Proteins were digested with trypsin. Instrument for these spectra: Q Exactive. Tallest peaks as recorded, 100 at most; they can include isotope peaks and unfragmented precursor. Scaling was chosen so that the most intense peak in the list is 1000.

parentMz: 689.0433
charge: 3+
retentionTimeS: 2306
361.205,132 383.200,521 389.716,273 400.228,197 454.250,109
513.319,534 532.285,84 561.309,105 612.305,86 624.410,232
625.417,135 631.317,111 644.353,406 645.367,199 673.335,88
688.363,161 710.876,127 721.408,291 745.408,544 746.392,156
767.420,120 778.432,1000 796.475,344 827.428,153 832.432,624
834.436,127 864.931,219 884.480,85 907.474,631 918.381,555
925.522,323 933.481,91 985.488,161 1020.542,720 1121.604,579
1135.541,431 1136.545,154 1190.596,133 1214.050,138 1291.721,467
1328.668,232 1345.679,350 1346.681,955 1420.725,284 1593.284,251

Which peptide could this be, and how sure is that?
{"ISPSFIEGLTLEGPIGHAAR": "99%"}

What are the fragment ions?
361.205 y7 2+, 389.716 y8 2+, 454.250 y4, 532.285 b5, 561.309 y11 2+, 645.367 b6, 710.876 y14 2+, 721.408 y7, 767.420 y15 2+, 778.432 y8, 832.432 y16-NH3 2+, 884.480 y17 2+, 907.474 y9, 1020.542 y10, 1121.604 y11, 1291.721 y13, 1420.725 y14

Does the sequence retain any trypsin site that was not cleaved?
None were missed.

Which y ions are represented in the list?
y4, y7, y8, y9, y10, y11, y13, y14, y15 and y17.

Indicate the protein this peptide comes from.
Alternative NAD(P)H-ubiquinone oxidoreductase C1, chloroplastic/mitochondrial (NDC1, Q8GXR9), residues 456 to 475; number of other genes with the same peptide: 1.